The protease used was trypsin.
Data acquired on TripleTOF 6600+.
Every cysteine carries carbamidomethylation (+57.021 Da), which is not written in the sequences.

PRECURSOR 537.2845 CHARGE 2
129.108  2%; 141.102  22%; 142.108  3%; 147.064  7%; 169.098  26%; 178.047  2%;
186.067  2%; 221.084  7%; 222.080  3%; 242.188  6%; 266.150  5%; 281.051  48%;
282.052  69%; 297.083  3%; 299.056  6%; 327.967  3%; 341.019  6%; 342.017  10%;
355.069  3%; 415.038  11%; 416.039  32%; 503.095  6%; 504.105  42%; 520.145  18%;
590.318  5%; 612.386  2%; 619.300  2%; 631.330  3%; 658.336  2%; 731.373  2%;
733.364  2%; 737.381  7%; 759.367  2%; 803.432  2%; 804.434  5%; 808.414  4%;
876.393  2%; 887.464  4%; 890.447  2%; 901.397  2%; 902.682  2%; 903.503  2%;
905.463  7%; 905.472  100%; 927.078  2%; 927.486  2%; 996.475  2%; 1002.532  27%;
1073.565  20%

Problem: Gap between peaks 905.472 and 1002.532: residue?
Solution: The distance between the peaks is 97.060, which fits the residue mass of proline (P), 97.053.

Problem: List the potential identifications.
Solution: APPAFSDIQK (prob. 0.99)

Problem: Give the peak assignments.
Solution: 141.102 a2; 169.098 b2; 266.150 b3; 590.318 y5; 737.381 y6; 808.414 y7; 887.464 y8-H2O; 905.472 y8; 1002.532 y9; 1073.565 precursor